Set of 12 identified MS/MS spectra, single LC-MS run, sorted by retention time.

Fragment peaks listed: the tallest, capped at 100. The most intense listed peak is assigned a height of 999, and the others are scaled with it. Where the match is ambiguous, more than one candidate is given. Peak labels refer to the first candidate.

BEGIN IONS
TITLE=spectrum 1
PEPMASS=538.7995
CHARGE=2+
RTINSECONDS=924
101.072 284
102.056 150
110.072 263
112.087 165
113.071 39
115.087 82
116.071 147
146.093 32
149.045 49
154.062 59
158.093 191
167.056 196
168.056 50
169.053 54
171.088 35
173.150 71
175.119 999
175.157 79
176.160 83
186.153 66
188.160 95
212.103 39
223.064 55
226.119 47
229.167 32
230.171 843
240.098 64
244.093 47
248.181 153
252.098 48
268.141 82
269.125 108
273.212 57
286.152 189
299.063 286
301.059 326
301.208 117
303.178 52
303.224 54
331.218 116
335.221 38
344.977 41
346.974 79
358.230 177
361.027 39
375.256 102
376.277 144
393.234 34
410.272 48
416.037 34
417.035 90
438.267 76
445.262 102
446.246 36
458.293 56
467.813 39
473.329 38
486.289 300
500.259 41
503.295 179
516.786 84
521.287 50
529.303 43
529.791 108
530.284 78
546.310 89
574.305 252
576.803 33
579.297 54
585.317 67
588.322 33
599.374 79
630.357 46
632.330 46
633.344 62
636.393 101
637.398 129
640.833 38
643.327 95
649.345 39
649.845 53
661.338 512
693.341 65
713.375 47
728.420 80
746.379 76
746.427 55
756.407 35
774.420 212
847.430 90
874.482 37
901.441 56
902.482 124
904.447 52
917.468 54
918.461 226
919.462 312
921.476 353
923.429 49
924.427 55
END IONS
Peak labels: 175.119 [y1 +R], 303.178 [y2 +Q], 503.295 [y4 +SI], 746.379 [y6 +NE], 331.218 [b1 +[TMT6plex]-T], 445.262 [b2 +N], 574.305 [b3 +E], 661.338 [b4 +S], 774.420 [b5 +I], 902.482 [b6 +Q], 158.093 [y1-NH3], 286.152 [y2-NH3], 643.327 [b4-H2O], 756.407 [b5-H2O], 303.224 [a1], 546.310 [a3], 633.344 [a4], 746.427 [a5], 874.482 [a6], 529.791 [parent-H2O++], 530.284 [parent-NH3++], 101.072 [imm Q], 102.056 [imm E], 112.087 [imm R-NH3], 230.171 [cleaved tag]
Leading candidate: [TMT6plex]-TNESIQR
Assignment confidence: 98%
Explained intensity: 43%
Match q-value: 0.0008

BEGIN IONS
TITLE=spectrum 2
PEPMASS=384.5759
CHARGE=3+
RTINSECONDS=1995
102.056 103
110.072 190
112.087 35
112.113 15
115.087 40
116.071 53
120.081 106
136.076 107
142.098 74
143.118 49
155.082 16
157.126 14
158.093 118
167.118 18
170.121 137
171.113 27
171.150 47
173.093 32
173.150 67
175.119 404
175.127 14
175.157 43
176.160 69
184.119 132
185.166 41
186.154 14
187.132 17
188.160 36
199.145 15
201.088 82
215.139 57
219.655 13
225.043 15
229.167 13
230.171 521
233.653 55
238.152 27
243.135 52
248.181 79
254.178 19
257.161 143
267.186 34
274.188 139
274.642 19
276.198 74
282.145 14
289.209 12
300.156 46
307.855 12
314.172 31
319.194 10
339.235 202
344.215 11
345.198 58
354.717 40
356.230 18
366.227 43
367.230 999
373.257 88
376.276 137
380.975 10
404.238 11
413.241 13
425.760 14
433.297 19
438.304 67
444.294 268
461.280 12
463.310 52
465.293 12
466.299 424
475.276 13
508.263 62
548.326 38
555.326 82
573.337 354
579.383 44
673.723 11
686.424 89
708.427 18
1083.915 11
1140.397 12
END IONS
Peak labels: 175.119 [y1 +R], 274.188 [y2 +V], 373.257 [y3 +V], 187.132 [y3++], 444.294 [y4 +A], 573.337 [y5 +E], 686.424 [y6 +L], 367.230 [b1 +[TMT6plex]-H], 184.119 [b1++], 466.299 [b2 +V], 233.653 [b2++], 579.383 [b3 +L], 708.427 [b4 +E], 354.717 [b4++], 158.093 [y1-NH3], 257.161 [y2-NH3], 356.230 [y3-NH3], 555.326 [y5-H2O], 339.235 [a1], 438.304 [a2], 143.118 [int(AV-CO)], 171.113 [int(AV)], 171.150 [int(VV-CO)], 173.093 [int(EA-CO)], 199.145 [int(VV)], 201.088 [int(EA)], 215.139 [int(LE-CO)], 243.135 [int(LE)], 282.145 [int(EAV-H2O)], 300.156 [int(EAV)], 314.172 [int(LEA)], 413.241 [int(VLEA)], 102.056 [imm E], 110.072 [imm H], 112.087 [imm R-NH3], 230.171 [cleaved tag]
Leading candidate: [TMT6plex]-HVLEAVVR
Assignment confidence: 99%
Explained intensity: 74%
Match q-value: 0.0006

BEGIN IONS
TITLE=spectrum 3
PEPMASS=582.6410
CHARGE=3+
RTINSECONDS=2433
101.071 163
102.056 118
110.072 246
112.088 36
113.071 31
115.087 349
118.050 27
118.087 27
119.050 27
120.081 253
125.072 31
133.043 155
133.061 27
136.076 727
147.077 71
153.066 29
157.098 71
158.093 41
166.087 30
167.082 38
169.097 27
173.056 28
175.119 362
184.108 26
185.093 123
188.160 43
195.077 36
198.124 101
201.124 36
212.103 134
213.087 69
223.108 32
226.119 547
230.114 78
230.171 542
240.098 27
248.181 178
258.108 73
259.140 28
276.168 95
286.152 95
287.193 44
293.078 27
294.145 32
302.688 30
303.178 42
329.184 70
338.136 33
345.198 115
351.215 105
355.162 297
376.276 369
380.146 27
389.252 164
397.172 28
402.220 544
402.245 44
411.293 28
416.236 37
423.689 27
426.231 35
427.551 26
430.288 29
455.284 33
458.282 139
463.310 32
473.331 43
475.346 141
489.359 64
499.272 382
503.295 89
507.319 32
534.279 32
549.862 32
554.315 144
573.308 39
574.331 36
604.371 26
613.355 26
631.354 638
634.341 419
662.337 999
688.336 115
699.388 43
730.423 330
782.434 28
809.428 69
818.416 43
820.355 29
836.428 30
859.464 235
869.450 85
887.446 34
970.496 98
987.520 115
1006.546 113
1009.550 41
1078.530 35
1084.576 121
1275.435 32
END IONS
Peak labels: 175.119 [y1 +R], 303.178 [y2 +Q], 402.245 [y3 +V], 503.295 [y4 +T], 574.331 [y5 +A], 631.354 [y6 +G], 730.423 [y7 +V], 859.464 [y8 +E], 987.520 [y9 +Q], 1084.576 [y10 +P], 287.193 [b1 +[TMT6plex]-G], 402.220 [b2 +D], 499.272 [b3 +P], 662.337 [b4 +Y], 887.446 [b6 +PQ], 158.093 [y1-NH3], 286.152 [y2-NH3], 970.496 [y9-NH3], 534.279 [y10-NH3++], 634.341 [a4], 157.098 [int(VG)], 185.093 [int(DP-CO)], 198.124 [int(PQ-CO)], 201.124 [int(TV)], 212.103 [int(GAT-H2O)], 213.087 [int(DP)], 226.119 [int(PQ)], 230.114 [int(GAT)], 240.098 [int(QE-H2O)], 258.108 [int(QE)], 329.184 [int(TVQ)], 355.162 [int(PQE)], 101.071 [imm Q], 102.056 [imm E], 112.088 [imm R-NH3], 136.076 [imm Y], 230.171 [cleaved tag]
Leading candidate: [TMT6plex]-GDPYPQEVGATVQR
Assignment confidence: 99%
Explained intensity: 64%
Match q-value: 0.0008

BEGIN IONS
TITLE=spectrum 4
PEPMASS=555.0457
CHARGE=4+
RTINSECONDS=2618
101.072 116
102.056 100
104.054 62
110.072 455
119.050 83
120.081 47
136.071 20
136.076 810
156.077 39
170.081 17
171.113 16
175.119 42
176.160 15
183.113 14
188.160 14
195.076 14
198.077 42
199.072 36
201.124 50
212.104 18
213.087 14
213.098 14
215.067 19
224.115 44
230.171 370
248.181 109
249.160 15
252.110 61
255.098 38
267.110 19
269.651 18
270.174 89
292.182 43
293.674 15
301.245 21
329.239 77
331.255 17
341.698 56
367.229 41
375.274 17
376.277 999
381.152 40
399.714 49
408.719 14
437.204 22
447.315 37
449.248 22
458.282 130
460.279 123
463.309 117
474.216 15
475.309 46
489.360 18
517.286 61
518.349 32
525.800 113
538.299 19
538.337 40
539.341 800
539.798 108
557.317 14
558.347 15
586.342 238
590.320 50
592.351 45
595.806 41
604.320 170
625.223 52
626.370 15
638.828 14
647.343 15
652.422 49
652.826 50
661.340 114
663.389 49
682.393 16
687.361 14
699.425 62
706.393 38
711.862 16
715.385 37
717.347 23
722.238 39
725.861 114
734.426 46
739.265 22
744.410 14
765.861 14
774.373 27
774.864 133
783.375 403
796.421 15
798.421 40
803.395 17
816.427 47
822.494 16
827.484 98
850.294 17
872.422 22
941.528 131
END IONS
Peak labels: 376.277 [y1 +K[TMT6plex]], 539.341 [y2 +Y], 270.174 [y2++], 652.422 [y3 +I], 638.828 [y8++], 329.239 [b1 +[TMT6plex]-V], 458.282 [b2 +E], 586.342 [b3 +Q], 699.425 [b4 +L], 827.484 [b5 +Q], 941.528 [b6 +N], 539.798 [b7++ +H], 604.320 [b8++ +E], 661.340 [b9++ +N], 725.861 [b10++ +E], 783.375 [b11++ +D], 682.393 [b4-NH3], 595.806 [b8-NH3++], 652.826 [b9-NH3++], 717.347 [b10-NH3++], 774.373 [b11-H2O++], 774.864 [b11-NH3++], 301.245 [a1], 558.347 [a3], 224.115 [int(NH-CO)], 252.110 [int(NH)], 267.110 [int(HE)], 381.152 [int(NHE)], 101.072 [imm Q], 102.056 [imm E], 110.072 [imm H], 136.076 [imm Y], 230.171 [cleaved tag]
Leading candidate: [TMT6plex]-VEQLQNHENEDIYK[TMT6plex]
Assignment confidence: 99%
Explained intensity: 72%
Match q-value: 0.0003

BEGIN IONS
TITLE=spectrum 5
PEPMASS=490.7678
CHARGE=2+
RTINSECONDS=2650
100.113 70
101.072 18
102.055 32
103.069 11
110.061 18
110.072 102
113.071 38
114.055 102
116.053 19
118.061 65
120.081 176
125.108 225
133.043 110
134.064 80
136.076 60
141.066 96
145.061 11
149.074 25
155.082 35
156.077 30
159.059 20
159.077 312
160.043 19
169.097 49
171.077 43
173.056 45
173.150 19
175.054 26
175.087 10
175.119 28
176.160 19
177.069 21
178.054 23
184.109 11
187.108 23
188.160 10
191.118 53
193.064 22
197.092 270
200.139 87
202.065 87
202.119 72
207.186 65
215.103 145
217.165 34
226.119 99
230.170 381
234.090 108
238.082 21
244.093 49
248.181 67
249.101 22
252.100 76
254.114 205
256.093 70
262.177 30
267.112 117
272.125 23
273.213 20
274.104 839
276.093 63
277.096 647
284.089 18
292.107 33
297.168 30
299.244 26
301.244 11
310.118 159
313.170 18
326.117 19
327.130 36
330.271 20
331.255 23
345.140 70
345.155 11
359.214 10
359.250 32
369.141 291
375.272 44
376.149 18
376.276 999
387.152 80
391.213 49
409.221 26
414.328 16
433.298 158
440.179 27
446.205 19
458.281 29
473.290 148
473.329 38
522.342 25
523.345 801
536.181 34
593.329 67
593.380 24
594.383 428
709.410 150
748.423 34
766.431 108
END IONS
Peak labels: 376.276 [y1 +K[TMT6plex]], 523.345 [y2 +F], 594.383 [y3 +A], 709.410 [y4 +D], 766.431 [y5 +G], 114.055 [b1 +[Acetyl]-A], 215.103 [b2 +T], 272.125 [b3 +G], 387.152 [b4 +D], 359.250 [y1-NH3], 748.423 [y5-H2O], 197.092 [b2-H2O], 254.114 [b3-H2O], 369.141 [b4-H2O], 440.179 [b5-H2O], 187.108 [a2], 244.093 [int(GDA)], 256.093 [int(TGD-H2O)], 274.104 [int(TGD)], 345.140 [int(TGDA)], 120.081 [imm F], 230.170 [cleaved tag]
Leading candidate: [Acetyl]-ATGDAFK[TMT6plex]
Assignment confidence: 99%
Explained intensity: 54%
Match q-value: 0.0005

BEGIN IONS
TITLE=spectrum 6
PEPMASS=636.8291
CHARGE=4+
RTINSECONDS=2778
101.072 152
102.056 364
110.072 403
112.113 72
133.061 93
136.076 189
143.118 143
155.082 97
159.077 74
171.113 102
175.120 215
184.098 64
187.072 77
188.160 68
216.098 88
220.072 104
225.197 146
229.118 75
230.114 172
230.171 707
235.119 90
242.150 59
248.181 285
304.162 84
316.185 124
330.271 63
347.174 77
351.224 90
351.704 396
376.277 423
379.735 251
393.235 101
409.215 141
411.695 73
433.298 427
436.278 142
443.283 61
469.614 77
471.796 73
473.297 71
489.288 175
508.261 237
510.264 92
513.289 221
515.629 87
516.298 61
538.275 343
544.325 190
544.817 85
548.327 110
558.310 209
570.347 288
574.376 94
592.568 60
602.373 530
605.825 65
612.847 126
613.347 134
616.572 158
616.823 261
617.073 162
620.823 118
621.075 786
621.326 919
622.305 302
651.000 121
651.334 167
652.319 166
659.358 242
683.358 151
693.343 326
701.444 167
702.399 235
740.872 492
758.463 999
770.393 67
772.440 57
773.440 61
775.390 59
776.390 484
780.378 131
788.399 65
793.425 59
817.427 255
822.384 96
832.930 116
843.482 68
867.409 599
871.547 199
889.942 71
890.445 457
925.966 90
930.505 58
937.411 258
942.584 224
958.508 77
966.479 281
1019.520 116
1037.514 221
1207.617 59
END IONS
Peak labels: 376.277 [y1 +K[TMT6plex]], 433.298 [y2 +G], 393.235 [b1 +[TMT6plex]-Y], 508.261 [b2 +D], 622.305 [b3 +N], 693.343 [b4 +A], 822.384 [b5 +E], 937.411 [b6 +D], 683.358 [b8++ +AK[TMT6plex]], 740.872 [b9++ +D], 776.390 [b10++ +A], 832.930 [b11++ +L], 890.445 [b12++ +D], 925.966 [b13++ +A], 659.358 [int(DAK[TMT6plex]D)], 102.056 [imm E], 136.076 [imm Y], 230.171 [cleaved tag]
Leading candidate: [TMT6plex]-YDNAEDAK[TMT6plex]DALDAM[Oxidation]NGK[TMT6plex]
Assignment confidence: 99%
Explained intensity: 28%
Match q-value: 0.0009
Probably co-isolated: [TMT6plex]-TTGLVGLAVSQNPHER [z=3] - 175.120 [y1], 304.162 [y2], 489.288 [b3], 538.275 [y4], 602.373 [b4], 652.319 [y5], 701.444 [b5], 758.463 [b6], 780.378 [y6], 867.409 [y7], 871.547 [b7], 942.584 [b8], 966.479 [y8], 1037.514 [y9], 1207.617 [y11]

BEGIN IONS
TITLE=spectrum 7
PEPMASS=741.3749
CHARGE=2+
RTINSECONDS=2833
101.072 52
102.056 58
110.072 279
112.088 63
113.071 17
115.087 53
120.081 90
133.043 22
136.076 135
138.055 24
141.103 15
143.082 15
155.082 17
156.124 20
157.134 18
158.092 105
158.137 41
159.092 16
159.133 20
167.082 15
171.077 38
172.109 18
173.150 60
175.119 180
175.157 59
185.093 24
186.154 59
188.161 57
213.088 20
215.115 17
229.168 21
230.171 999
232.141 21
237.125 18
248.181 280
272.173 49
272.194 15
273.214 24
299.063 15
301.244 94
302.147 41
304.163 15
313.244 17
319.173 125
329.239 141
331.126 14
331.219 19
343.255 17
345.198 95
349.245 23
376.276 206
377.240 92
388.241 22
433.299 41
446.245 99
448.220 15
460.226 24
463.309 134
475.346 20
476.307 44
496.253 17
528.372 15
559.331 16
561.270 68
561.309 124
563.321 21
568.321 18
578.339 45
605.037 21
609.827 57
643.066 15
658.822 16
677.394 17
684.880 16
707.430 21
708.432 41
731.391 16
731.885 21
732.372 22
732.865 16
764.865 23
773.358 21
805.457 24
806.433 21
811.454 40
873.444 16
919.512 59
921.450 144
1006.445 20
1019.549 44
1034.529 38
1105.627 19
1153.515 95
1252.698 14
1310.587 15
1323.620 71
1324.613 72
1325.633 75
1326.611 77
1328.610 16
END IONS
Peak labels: 175.119 [y1 +R], 232.141 [y2 +G], 319.173 [y3 +S], 448.220 [y4 +E], 561.309 [y5 +I], 1006.445 [y9], 1153.515 [y10 +F], 329.239 [b1 +[TMT6plex]-V], 476.307 [b2 +F], 677.394 [b4 +SN], 806.433 [b5 +E], 921.450 [b6 +D], 1034.529 [b7 +I], 158.092 [y1-NH3], 215.115 [y2-NH3], 302.147 [y3-NH3], 301.244 [a1], 732.372 [parent-H2O++], 732.865 [parent-NH3++], 331.126 [int(SNE)], 102.056 [imm E], 112.088 [imm R-NH3], 120.081 [imm F], 230.171 [cleaved tag]
Leading candidate: [TMT6plex]-VFSNEDIESGR
Assignment confidence: 99%
Explained intensity: 43%
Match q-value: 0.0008

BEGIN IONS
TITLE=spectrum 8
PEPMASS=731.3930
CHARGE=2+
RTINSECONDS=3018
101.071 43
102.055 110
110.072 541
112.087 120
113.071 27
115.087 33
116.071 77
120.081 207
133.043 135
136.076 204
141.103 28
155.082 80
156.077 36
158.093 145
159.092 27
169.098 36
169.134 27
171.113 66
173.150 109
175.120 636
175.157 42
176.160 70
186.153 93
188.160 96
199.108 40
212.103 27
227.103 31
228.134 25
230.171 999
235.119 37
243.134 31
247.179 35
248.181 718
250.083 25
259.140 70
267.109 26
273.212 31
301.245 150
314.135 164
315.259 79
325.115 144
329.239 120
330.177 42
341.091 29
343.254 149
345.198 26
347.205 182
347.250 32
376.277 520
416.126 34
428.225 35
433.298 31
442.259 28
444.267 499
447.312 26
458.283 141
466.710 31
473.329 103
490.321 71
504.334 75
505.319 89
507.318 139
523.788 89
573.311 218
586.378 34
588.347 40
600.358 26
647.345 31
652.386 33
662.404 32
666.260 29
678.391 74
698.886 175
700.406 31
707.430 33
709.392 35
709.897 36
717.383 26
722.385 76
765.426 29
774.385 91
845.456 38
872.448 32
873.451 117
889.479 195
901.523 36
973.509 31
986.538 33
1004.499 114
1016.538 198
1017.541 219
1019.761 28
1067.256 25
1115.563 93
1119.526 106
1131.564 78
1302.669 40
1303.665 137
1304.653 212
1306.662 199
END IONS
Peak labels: 175.120 [y1 +R], 347.205 [y3 +AT], 889.479 [y8], 1004.499 [y9 +D], 1119.526 [y10 +D], 343.254 [b1 +[TMT6plex]-L], 458.283 [b2 +D], 573.311 [b3 +D], 774.385 [b5 +NS], 873.451 [b6 +V], 986.538 [b7 +L], 158.093 [y1-NH3], 259.140 [y2-NH3], 330.177 [y3-NH3], 872.448 [y8-NH3], 315.259 [a1], 845.456 [a6], 722.385 [parent-H2O++], 102.055 [imm E], 112.087 [imm R-NH3], 230.171 [cleaved tag]
Leading candidate: [TMT6plex]-LDDNSVLEATR
Assignment confidence: 99%
Explained intensity: 33%
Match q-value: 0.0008

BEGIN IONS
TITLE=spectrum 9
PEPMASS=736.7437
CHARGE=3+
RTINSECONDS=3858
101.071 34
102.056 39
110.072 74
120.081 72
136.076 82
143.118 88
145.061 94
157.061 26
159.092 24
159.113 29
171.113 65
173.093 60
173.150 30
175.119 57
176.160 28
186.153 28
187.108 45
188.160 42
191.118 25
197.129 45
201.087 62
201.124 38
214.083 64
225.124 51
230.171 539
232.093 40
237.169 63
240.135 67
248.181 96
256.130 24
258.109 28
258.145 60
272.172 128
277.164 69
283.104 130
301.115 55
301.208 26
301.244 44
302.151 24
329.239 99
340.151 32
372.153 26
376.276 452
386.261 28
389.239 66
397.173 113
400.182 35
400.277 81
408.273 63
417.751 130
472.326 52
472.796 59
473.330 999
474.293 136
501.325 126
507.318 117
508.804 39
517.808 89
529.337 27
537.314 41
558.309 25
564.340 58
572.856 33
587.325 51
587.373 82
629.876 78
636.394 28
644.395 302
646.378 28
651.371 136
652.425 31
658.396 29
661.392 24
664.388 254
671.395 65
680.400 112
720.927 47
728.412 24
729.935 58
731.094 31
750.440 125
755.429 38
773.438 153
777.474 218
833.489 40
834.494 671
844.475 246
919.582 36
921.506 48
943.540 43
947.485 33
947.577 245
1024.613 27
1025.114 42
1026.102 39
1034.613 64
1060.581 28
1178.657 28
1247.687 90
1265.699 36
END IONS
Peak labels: 376.276 [y1 +K[TMT6plex]], 473.330 [y2 +P], 237.169 [y2++], 587.373 [y3 +N], 644.395 [y4 +G], 773.438 [y5 +E], 844.475 [y6 +A], 943.540 [y7 +V], 329.239 [b1 +[TMT6plex]-V], 400.277 [b2 +A], 501.325 [b3 +T], 664.388 [b4 +Y], 777.474 [b5 +L], 834.494 [b6 +G], 947.577 [b7 +I], 1034.613 [b8 +S], 1178.657 [b10 +GS], 1265.699 [b11 +S], 755.429 [y5-H2O], 646.378 [b4-H2O], 1247.687 [b11-H2O], 301.244 [a1], 636.394 [a4], 919.582 [a7], 143.118 [int(LG-CO)], 145.061 [int(SG)], 159.113 [int(SV-CO)], 171.113 [int(LG)], 173.093 [int(AT)], 187.108 [int(SV)], 201.087 [int(AE)], 201.124 [int(IS)], 214.083 [int(SGS-H2O)], 232.093 [int(SGS)], 240.135 [int(GIS-H2O)], 258.109 [int(AEG)], 258.145 [int(GIS)], 283.104 [int(EGN-H2O)], 301.115 [int(EGN)], 372.153 [int(AEGN)], 102.056 [imm E], 136.076 [imm Y], 230.171 [cleaved tag]
Leading candidate: [TMT6plex]-VATYLGISGSSVAEGNPK[TMT6plex]
Assignment confidence: 90%
Explained intensity: 66%
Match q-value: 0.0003

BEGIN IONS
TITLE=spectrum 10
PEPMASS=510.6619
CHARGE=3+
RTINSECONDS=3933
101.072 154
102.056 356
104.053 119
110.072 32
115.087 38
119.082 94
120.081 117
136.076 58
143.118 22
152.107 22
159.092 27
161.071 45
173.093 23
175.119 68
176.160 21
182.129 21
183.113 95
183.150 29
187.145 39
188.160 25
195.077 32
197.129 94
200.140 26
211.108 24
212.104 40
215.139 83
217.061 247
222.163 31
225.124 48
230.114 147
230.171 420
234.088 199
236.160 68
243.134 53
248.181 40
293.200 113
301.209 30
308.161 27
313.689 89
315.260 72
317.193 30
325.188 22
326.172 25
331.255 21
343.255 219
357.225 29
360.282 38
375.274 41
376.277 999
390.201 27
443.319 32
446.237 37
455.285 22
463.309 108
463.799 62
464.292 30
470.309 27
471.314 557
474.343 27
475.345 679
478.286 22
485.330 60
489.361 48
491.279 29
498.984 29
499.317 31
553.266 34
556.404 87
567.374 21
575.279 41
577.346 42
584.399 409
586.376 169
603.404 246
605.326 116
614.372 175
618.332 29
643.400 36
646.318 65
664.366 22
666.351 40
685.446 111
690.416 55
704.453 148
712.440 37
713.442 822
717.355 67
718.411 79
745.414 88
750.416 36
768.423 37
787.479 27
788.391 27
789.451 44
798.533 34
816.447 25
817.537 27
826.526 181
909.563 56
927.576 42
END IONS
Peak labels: 376.277 [y1 +K[TMT6plex]], 475.345 [y2 +V], 603.404 [y3 +Q], 704.453 [y4 +T], 817.537 [y5 +L], 343.255 [b1 +[TMT6plex]-I], 471.314 [b2 +Q], 584.399 [b3 +L], 713.442 [b4 +E], 826.526 [b5 +L], 927.576 [b6 +T], 586.376 [y3-NH3], 567.374 [b3-NH3], 909.563 [b6-H2O], 315.260 [a1], 443.319 [a2], 556.404 [a3], 685.446 [a4], 798.533 [a5], 187.145 [int(LT-CO)], 197.129 [int(LT-H2O)], 212.104 [int(TQ-H2O)], 215.139 [int(LT)], 225.124 [int(LE-H2O)], 230.114 [int(TQ)], 243.134 [int(LE)], 101.072 [imm Q], 102.056 [imm E], 230.171 [cleaved tag]
Leading candidate: [TMT6plex]-IQLELTQVK[TMT6plex]
Assignment confidence: 99%
Explained intensity: 63%
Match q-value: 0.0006
Probably co-isolated: [TMT6plex]-LAAEMAAAEEAAR [z=3] - 175.119 [y1], 317.193 [y3], 446.237 [y4], 485.330 [b3], 575.279 [y5], 614.372 [b4], 646.318 [y6], 717.355 [y7], 745.414 [b5], 788.391 [y8], 816.447 [b6]

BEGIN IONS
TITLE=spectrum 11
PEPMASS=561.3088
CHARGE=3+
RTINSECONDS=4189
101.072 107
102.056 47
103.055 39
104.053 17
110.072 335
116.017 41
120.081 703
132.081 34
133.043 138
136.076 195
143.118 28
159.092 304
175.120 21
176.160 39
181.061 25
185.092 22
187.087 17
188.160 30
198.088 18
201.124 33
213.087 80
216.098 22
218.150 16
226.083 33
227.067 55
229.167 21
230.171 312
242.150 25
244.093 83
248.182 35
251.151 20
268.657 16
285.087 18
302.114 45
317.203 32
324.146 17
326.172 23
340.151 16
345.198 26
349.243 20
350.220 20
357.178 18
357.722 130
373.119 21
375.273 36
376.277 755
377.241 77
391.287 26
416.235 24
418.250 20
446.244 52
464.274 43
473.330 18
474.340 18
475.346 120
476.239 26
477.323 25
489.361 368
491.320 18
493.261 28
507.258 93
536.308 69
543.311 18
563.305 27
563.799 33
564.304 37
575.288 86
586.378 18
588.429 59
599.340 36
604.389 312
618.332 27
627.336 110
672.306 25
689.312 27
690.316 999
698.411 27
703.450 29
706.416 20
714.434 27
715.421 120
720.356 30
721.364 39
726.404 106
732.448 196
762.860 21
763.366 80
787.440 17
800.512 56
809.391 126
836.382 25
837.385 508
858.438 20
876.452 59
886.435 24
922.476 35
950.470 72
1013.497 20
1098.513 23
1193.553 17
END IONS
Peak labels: 376.277 [y1 +K[TMT6plex]], 489.361 [y2 +L], 604.389 [y3 +D], 732.448 [y4 +Q], 317.203 [b1 +[TMT6plex]-S], 446.244 [b2 +E], 575.288 [b3 +E], 690.316 [b4 +D], 837.385 [b5 +F], 950.470 [b6 +I], 1193.553 [b8 +QD], 586.378 [y3-H2O], 714.434 [y4-H2O], 715.421 [y4-NH3], 357.722 [y4-H2O++], 672.306 [b4-H2O], 418.250 [a2], 809.391 [a5], 922.476 [a6], 216.098 [int(QD-CO)], 242.150 [int(IQ)], 244.093 [int(QD)], 357.178 [int(IQD)], 101.072 [imm Q], 102.056 [imm E], 120.081 [imm F], 230.171 [cleaved tag]
Leading candidate: [TMT6plex]-SEEDFIQDLK[TMT6plex]
Assignment confidence: 99%
Explained intensity: 60%
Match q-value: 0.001

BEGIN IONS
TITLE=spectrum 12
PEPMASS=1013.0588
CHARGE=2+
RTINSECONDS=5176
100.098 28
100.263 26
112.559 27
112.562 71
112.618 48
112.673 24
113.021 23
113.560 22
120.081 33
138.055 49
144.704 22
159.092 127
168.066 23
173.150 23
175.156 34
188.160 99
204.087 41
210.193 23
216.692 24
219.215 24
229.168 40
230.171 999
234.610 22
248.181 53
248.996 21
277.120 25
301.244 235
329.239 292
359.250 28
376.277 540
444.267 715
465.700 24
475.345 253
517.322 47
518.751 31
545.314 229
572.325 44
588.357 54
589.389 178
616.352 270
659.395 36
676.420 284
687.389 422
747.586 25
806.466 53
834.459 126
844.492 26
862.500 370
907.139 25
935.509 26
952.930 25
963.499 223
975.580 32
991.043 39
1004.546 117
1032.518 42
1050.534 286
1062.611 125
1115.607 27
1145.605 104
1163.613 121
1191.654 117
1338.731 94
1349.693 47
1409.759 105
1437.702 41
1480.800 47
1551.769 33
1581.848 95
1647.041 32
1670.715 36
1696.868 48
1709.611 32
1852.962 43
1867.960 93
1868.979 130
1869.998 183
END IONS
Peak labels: 376.277 [y1 +K[TMT6plex]], 475.345 [y2 +V], 589.389 [y3 +N], 676.420 [y4 +S], 862.500 [y5 +W], 975.580 [y6 +I], 1062.611 [y7 +S], 1191.654 [y8 +E], 1338.731 [y9 +F], 1409.759 [y10 +A], 1480.800 [y11 +A], 1581.848 [y12 +T], 1696.868 [y13 +D], 329.239 [b1 +[TMT6plex]-V], 444.267 [b2 +D], 545.314 [b3 +T], 616.352 [b4 +A], 687.389 [b5 +A], 834.459 [b6 +F], 963.499 [b7 +E], 1050.534 [b8 +S], 1163.613 [b9 +I], 1349.693 [b10 +W], 359.250 [y1-NH3], 659.395 [y4-NH3], 844.492 [y5-H2O], 1032.518 [b8-H2O], 1145.605 [b9-H2O], 301.244 [a1], 517.322 [a3], 588.357 [a4], 806.466 [a6], 935.509 [a7], 1004.546 [parent-NH3++], 277.120 [int(FE)], 120.081 [imm F], 159.092 [imm W], 230.171 [cleaved tag]
Leading candidate: [TMT6plex]-VDTAAFESIWSNVK[TMT6plex]
Assignment confidence: 99%
Explained intensity: 81%
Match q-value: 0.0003

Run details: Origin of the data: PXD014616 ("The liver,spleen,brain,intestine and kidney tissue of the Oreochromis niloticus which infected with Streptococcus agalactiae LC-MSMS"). Sample origin: Oreochromis niloticus niloticus. Experimental condition: fraction: 5. Proteins were cut into peptides with trypsin. Which instrument and fragmentation? Q Exactive and HCD.